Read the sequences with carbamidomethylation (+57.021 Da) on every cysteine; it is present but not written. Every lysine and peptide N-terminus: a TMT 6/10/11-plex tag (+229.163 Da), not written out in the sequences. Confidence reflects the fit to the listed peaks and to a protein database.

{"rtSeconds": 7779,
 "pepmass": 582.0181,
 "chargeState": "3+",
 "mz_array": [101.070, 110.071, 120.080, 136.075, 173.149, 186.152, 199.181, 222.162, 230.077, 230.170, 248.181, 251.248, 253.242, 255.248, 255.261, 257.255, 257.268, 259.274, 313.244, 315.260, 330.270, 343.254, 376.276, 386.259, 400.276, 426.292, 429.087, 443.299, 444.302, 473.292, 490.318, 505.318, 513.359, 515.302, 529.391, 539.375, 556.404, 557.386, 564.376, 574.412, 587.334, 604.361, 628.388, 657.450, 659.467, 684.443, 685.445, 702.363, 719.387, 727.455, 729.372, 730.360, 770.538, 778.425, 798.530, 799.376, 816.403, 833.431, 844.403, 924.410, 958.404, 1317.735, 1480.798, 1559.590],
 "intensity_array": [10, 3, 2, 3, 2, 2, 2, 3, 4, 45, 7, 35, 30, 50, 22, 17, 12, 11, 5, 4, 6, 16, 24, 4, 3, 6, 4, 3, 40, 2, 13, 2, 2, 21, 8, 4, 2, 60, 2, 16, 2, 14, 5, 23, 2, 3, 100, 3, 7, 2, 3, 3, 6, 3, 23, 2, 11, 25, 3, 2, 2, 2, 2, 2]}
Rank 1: LTLQLINDNNK
Posterior probability: 99%
Also possible: none in contention
Modifications: only the fixed ones | Elemental formula: C71[13C]8H136N18[15N]2O23 | Monoisotopic mass: 1743.0296 Da | Precursor error: +1.6 ppm | Explained intensity: 59% | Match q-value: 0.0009 | Neutral mass: 1743.032 Da
Explained peaks: immonium Q 101.07 | ND internal 230.08 | tag ion 230.17 | a1 315.26 | b1 343.25 | y1 376.28 | b2-H2O 426.29 | b2 444.30 | y2-NH3 473.29 | y2 490.32 | a3 529.39 | b3-H2O 539.38 | b3 557.39 | y3-NH3 587.33 | y3 604.36 | a4 657.45 | b4 685.45 | y4-NH3 702.36 | y4 719.39 | a5 770.54 | b5 798.53 | y5-NH3 816.40 | y5 833.43

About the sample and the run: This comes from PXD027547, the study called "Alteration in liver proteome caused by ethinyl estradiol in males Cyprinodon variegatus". Origin (species): Cyprinodon variegatus. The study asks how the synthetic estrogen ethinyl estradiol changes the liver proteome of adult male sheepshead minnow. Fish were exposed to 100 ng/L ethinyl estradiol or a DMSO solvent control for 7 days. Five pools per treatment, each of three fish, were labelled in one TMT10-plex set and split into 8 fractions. Recorded for this sample: run type: fraction series; material: liver; sex: male; TMT mix: 5 ethinyl estradiol 100 ng/L pools and 5 solvent control (DMSO) pools; time: 7 days exposure. Protease used: trypsin. These spectra were measured on LTQ Orbitrap Elite.